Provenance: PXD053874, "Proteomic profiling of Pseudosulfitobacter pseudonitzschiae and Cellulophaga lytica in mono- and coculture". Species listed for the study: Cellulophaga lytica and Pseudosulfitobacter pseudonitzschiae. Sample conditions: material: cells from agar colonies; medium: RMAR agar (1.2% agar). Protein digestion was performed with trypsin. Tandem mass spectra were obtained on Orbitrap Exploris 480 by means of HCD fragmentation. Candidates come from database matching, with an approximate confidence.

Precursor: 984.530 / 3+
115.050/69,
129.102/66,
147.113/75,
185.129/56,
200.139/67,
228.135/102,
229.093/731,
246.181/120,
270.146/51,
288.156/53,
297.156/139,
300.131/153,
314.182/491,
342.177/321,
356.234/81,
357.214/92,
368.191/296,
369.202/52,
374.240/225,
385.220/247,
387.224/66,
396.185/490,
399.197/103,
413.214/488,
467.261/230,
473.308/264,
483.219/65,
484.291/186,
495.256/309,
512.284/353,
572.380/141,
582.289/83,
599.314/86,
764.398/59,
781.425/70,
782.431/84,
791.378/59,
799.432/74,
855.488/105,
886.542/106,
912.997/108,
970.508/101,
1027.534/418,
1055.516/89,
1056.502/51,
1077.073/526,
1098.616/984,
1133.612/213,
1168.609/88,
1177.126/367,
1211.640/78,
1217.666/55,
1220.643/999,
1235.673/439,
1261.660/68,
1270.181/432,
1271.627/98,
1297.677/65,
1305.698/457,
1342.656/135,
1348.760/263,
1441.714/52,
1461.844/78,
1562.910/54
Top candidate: GGNIAVSSLVNDDFTILHPDNTVVVQVK - highly likely
Formula: C130H211N35O43
Theoretical neutral mass: 2950.5400 Da
Cleavages seen: 22 of 27
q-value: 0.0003
From protein: Large ribosomal subunit protein bL25 (rplY, F0RBH4)
Protein's organism: Cellulophaga lytica
Order not fixed by the main ion series: F14-T15, P19-D20, N21-V23
Explained peaks: y22²⁺ (1220.643); y10 (1098.616); b3 (229.093); y19²⁺ (1077.073); a4 (314.182); b5-NH3 (396.185); b5 (413.214); y24²⁺ (1305.698); y11 (1235.673); y23²⁺ (1270.181); y18²⁺ (1027.534); y21²⁺ (1177.126); b6 (512.284); b4 (342.177); b6-NH3 (495.256); y4 (473.308); y12 (1348.760); a5 (385.220); y3 (374.240); y20²⁺ (1133.612); a6 (484.291); y5 (572.380); y2 (246.181); y16²⁺ (912.997); y8 (886.542); y15²⁺ (855.488); int. NI (228.135); y17²⁺ (970.508); y3-NH3 (357.214); y21-NH3²⁺ (1168.609); b7 (599.314); b7-NH3 (582.289); y13 (1461.844); y22-H2O²⁺ (1211.640); y1 (147.113); b9 (799.432); b9-H2O (781.425); b2 (115.050); y23-NH3²⁺ (1261.660); int. NI-CO (200.139); y1-H2O (129.102); int. VSSL (387.224); int. IA (185.129); y11-H2O (1217.666); int. SSL (288.156); int. SSL-H2O (270.146)